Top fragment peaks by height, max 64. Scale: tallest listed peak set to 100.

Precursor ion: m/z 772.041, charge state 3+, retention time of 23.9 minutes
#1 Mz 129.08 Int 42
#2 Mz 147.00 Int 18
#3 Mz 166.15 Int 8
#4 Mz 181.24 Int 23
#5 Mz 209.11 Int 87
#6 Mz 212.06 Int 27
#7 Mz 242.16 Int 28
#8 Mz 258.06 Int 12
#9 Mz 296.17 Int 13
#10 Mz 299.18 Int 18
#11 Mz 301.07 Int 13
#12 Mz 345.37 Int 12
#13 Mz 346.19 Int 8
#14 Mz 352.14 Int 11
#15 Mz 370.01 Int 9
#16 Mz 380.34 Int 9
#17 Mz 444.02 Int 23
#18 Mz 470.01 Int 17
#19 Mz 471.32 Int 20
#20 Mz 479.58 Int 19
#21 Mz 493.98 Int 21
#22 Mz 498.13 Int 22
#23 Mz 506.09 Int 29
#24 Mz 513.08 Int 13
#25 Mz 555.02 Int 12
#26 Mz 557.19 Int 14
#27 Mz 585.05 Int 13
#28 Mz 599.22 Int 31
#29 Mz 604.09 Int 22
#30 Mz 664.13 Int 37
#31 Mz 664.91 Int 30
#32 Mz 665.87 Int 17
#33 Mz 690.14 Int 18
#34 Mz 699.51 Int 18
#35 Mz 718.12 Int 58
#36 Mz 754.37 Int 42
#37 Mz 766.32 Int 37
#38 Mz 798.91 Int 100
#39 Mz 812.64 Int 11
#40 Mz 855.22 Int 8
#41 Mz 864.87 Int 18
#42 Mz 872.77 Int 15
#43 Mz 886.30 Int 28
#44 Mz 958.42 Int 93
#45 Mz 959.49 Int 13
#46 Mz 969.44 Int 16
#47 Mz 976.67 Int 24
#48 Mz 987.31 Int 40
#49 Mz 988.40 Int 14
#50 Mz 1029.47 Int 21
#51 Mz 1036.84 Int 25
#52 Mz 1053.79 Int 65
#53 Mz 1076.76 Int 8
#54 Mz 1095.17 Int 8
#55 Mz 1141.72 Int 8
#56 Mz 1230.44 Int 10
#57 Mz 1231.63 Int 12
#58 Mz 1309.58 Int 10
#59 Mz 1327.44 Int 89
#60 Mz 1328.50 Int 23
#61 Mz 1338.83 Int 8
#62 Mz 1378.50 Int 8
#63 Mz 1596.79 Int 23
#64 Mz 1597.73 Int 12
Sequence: HASSTSFPATPNSAPKEDLNSR (almost certain)
PTMs: none
Molecular formula: C97H152N30O36
Calculated monoisotopic mass: 2313.0986 Da
Matched intensity: 56%
Bonds covered: 10 of 21
Observed mass: 2313.101 Da
Order not shown by the fragments: H1-A2, S4-S6, P8-A9, N12-S13, P15-E17, D18-R22
Matched peaks: 209.11: b2 | 296.17: b3 | 479.58: y8(2+) | 493.98: b10(2+) | 604.09: y5 | 664.13: y12(2+) | 690.14: a7 | 718.12: b7 | 766.32: prec-H2O(3+) | 798.91: y15(2+) | 872.77: y16(2+) | 886.30: b9 | 958.42: y8 | 959.49: y8 isotope | 987.31: b10 | 988.40: b10 isotope | 1029.47: y9 | 1053.79: y20(2+) | 1230.44: y11 | 1309.58: y12-H2O | 1327.44: y12 | 1328.50: y12 isotope | 1596.79: y15 | 1597.73: y15 isotope

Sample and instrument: The sample under study is from Xenopus laevis. Proteolysis: trypsin. Spectra were acquired by HCD fragmentation; the instrument was Orbitrap Fusion. Fragments were measured at unit resolution, so match them within 0.5 m/z.